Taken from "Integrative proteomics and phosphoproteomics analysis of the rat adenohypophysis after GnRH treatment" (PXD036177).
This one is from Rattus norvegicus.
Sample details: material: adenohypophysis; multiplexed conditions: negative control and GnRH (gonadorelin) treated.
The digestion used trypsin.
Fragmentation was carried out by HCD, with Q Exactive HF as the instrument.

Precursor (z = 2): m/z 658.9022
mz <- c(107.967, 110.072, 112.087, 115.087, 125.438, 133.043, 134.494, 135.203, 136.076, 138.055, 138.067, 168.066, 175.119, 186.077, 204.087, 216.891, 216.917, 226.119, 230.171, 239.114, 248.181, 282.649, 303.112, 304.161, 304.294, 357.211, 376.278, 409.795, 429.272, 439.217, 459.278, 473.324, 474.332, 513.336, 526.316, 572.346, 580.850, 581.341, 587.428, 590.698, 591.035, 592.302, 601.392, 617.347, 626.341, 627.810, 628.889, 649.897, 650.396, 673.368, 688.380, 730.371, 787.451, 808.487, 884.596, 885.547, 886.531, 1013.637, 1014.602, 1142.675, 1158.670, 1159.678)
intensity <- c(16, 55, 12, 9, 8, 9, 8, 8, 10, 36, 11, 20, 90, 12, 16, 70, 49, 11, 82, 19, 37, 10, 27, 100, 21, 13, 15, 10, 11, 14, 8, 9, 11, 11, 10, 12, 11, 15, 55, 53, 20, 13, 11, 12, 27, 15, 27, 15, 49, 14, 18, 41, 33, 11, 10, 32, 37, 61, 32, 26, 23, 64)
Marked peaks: 175.119: y1, 304.161: y2, 730.371: y6, 587.428: b1, 884.596: b4, 1013.637: b5, 1142.675: b6, 649.897: precursor-H2O^2+, 112.087: immonium R-NH3, 230.171: whole tag
Rank 1: (+229.16)-K(+229.16)PTVEER (more likely than not, 75%)